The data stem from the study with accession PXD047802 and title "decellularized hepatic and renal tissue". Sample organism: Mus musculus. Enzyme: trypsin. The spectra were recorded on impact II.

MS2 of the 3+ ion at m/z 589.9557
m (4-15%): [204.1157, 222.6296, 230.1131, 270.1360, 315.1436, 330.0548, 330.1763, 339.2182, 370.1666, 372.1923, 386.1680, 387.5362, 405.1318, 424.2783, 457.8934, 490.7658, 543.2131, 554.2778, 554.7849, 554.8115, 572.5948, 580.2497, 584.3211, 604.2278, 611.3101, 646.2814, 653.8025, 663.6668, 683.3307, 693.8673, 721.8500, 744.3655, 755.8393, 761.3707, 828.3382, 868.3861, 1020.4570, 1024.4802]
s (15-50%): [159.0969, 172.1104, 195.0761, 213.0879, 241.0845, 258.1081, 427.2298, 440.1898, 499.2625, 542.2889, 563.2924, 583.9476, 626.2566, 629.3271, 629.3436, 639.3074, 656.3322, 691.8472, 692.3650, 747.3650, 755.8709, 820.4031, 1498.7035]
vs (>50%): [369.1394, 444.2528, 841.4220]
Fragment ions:
444.2528  y(4)
222.6296  y(4)^2
629.3436  y(6) +GQ
744.3655  y(7) +D
841.4220  y(8) +P
499.2625  y(9)^2 +R
563.2924  y(10)^2 +Q
656.3322  y(11)^2 +W
691.8472  y(12)^2 +A
755.8709  y(13)^2 +Q
820.4031  y(14)^2 +E
258.1081  b(2) +QE
386.1680  b(3) +Q
1024.4802  b(8)
330.1763  y(3)-NH3
427.2298  y(4)-NH3
554.2778  y(10)-H2O^2
554.7849  y(10)-NH3^2
683.3307  y(12)-NH3^2
747.3650  y(13)-NH3^2
241.0845  b(2)-NH3
369.1394  b(3)-NH3
626.2566  b(5)-NH3
653.8025  b(11)-H2O^2
230.1131  a(2)
583.9476  precursor-H2O^3
213.0879  internal-PD
315.1436  internal-WQ
Putative peptide: QEQAWQRPDGQPATR - 99%
Modifications: none
Molecular formula: C74H114N26O25
Monoisotopic mass: 1766.8448 Da
Mass error: +0.2 ppm
Cleavages seen: 10 of 14
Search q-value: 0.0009
Source protein: Basement membrane-specific heparan sulfate proteoglycan core protein (Hspg2, Q05793)
Residues: 1060-1074
Taxon: Mus musculus
Precursor neutral mass: 1766.845 Da
Termini: one end was not made by the enzyme